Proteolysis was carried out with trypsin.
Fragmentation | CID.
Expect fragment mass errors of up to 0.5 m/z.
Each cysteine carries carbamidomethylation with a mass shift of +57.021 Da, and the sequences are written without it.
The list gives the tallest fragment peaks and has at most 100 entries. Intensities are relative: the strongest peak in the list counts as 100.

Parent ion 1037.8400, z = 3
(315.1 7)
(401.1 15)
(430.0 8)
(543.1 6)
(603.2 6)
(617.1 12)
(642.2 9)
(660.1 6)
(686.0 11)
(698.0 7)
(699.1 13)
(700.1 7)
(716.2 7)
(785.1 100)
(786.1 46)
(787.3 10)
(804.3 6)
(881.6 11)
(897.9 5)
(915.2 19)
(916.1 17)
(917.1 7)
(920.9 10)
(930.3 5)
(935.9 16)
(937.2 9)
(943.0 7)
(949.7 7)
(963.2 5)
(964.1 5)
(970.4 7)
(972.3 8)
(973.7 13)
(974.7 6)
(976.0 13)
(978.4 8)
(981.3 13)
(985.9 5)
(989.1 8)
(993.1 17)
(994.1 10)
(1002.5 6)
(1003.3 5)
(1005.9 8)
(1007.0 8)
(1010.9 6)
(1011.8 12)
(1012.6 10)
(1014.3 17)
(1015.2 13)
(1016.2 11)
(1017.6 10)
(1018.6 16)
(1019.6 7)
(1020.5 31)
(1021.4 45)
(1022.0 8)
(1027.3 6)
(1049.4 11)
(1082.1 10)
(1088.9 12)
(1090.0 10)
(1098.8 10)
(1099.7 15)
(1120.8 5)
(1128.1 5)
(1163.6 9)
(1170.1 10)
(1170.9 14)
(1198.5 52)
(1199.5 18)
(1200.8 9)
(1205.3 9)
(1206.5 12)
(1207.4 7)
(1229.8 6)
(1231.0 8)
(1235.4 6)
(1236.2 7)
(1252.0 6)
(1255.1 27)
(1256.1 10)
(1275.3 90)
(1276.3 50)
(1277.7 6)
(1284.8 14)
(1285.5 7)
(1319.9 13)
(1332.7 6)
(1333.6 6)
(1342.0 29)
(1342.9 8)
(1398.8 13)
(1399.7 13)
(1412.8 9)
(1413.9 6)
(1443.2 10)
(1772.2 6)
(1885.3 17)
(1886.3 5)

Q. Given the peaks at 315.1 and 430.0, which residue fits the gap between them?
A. Difference 114.9, in line with aspartate (D) (residue mass 115.0).

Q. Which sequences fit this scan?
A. ASEWEIGYNAMVDKFENLVESGVIDPAK
P(correct): 99%

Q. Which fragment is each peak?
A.
1198.5	y22^2
1342.0	b24^2
1255.1	y23^2
915.2	y9
1014.3	y10
993.1	b17^2
935.9	b16^2
1284.8	b23^2
1319.9	y24^2
699.1	y7
1398.8	b25^2
1015.2	y10 isotope
1088.9	y20^2
686.0	y13^2
1049.4	b18^2
1170.1	y21^2
1098.8	b19^2
1163.6	b20^2
1412.8	y25^2
642.2	y6
430.0	y4
315.1	y3
698.0	b6-18
700.1	y7 isotope
716.2	b6
603.2	b5
543.1	y5
930.3	y17^2

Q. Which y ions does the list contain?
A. y3, y4, y5, y6, y7, y9, y10, y13, y17, y20, y21, y22, y23, y24 and y25.